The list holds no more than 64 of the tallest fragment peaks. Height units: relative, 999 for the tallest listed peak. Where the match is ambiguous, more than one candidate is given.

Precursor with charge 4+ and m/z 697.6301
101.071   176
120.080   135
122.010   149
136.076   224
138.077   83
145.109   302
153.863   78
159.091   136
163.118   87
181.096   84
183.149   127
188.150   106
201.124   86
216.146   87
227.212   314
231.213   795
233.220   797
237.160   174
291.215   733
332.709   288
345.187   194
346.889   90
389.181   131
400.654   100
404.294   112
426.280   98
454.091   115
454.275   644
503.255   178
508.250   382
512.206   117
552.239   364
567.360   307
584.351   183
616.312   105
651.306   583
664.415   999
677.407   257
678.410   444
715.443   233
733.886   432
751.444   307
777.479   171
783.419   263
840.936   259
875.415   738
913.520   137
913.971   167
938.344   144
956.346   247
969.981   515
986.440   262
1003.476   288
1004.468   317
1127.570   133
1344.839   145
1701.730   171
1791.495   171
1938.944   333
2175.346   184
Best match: [+144.1021]-AEYPIFDK[+144.1021]VDVNGSNVSPLYK[+144.1021] (confidence 0.99)
Modified residues: an iTRAQ 4-plex tag on the N-terminus, an iTRAQ 4-plex tag on K8 and an iTRAQ 4-plex tag on K21
Calculated monoisotopic mass: 2786.4856 Da
Error: +2.0 ppm
Explained intensity: 34%
Bond coverage: 10 of 20
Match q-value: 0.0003
From protein: Glutathione peroxidase (TRITD_2Bv1G202760, A0A9R1PW30)
Location: 95-115
Protein's organism: Triticum turgidum
Precursor neutral mass: 2786.491 Da
Residues the ladder does not order: P4-D10, N12-V16
Ion assignments:
291.215,y1 +K[+144.1021]
454.275,y2 +Y
567.360,y3 +L
664.415,y4 +P
332.709,y4 2+
751.444,y5 +S
216.146,b1 +[+144.1021]-A
345.187,b2 +E
508.250,b3 +Y
733.886,b10 2+
783.419,b11 2+ +V
188.150,a1
120.080,imm(F)
136.076,imm(Y)
145.109,cleaved tag

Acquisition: The study covers Triticum aestivum and Triticum turgidum subsp. durum. Recorded for this sample: material: wholemeal flour (grain); extract: total extractable protein (50% 1-propanol, Tris-HCl, DTT), tryptic peptides; itraq mix: control cultivar (114, 116) and ATI-silenced line (115, 117). enzyme=trypsin. Spectra were acquired on Q Exactive HF.